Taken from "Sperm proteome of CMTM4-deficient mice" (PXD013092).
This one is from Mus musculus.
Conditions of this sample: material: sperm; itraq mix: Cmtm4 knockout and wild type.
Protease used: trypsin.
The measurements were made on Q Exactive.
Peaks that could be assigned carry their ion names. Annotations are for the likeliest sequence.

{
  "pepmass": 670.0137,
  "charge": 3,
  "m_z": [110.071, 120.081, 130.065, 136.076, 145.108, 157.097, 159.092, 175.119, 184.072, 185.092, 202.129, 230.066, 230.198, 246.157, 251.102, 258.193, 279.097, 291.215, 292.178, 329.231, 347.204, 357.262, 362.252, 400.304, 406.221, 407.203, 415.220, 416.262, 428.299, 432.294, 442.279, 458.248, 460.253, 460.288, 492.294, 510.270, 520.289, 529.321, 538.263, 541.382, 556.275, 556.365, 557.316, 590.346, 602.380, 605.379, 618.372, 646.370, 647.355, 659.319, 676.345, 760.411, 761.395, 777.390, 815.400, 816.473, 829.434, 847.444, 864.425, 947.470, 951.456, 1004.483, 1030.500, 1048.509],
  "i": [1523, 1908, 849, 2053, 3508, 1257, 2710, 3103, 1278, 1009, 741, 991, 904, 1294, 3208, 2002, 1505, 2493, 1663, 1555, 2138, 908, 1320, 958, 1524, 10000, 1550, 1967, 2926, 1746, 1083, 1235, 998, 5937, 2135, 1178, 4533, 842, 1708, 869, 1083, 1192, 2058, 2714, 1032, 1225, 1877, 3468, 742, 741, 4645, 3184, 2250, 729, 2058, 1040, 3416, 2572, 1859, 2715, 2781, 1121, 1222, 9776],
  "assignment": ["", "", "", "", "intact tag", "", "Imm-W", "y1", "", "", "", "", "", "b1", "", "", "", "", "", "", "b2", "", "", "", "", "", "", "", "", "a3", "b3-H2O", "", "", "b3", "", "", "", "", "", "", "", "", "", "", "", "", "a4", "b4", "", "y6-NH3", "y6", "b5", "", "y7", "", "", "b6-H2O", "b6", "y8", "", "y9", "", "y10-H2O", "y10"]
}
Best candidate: [+144.1021]-TTLWNSLPSSTPTMATR
Match confidence: almost certain
Molecular formula: C84[13C]3H142N23[15N]O28S
Calculated mass: 2007.0217 Da
Mass error: -1.2 ppm
Bonds covered: 12 of 16
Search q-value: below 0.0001
Source protein: Mucin-2 (Muc5b, E9Q5I3)
Position in protein: 2906-2922
Taxon: Mus musculus
Observed mass: 2007.019 Da
Residues the ladder does not order: P12-T16